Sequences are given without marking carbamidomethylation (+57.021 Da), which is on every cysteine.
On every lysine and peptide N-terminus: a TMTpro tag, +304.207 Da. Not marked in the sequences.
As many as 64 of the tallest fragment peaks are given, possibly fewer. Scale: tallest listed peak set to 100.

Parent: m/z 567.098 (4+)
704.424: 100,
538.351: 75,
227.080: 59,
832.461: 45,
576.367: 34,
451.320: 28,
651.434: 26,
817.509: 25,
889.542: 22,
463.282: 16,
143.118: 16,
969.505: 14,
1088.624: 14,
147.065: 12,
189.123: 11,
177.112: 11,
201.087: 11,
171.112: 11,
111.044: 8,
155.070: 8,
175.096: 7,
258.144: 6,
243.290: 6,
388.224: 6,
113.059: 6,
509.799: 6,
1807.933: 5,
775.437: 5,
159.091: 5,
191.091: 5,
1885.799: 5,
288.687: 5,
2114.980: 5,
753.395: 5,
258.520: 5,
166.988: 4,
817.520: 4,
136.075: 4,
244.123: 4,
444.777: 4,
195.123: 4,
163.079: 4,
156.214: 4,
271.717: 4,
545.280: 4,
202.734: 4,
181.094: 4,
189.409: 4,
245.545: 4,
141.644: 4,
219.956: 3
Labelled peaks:
y1+: 451.32
y2+: 538.35
y3+: 651.43
b2+: 463.28
b3+: 576.37
b4+: 704.42
b5+: 817.51
b8+: 1088.62
internal GL-CO: 143.12
internal GL: 171.11
internal AE: 201.09
internal GLS: 258.14
Peptide call: ASLQLAEAGLSVAVLSK, probability 0.99
Mods: only the fixed ones | Monoisotopic mass: 2264.3601 Da | Share of listed intensity explained: 52% | Cleavages seen: 8 of 16

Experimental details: Digestion of the proteins employed trypsin. Spectrometer: Orbitrap Exploris 480. The peak lists were processed by MaxQuant, which moves fragments of known charge to their 1+ m/z.